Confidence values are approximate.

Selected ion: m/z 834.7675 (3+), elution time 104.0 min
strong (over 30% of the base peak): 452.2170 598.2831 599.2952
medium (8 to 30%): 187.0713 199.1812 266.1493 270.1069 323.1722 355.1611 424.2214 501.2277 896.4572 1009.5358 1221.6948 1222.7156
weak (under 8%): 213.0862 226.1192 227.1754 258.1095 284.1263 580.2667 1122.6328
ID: ILDAAQFHILVTEGPDALPPAGEGA [probable, 90%]
Theoretical neutral mass: 2501.2802 Da
Share of listed intensity explained: 74%
Peak assignments: 187.0713 int DA, 199.1812 a2, 213.0862 int PD, 226.1192 int PAG, 227.1754 b2, 258.1095 y3-H2O, 266.1493 int PPA, 270.1069 int GPD, 323.1722 int PPAG, 355.1611 int PAGE, 501.2277 y6, 580.2667 y7-H2O, 598.2831 y7, 896.4572 b8, 1009.5358 b9, 1122.6328 b10, 1221.6948 b11

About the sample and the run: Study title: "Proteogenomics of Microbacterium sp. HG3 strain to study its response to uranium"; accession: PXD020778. Sample: Microbacterium sp. Enzymatic digestion was performed using trypsin. Instrument = Q Exactive HF.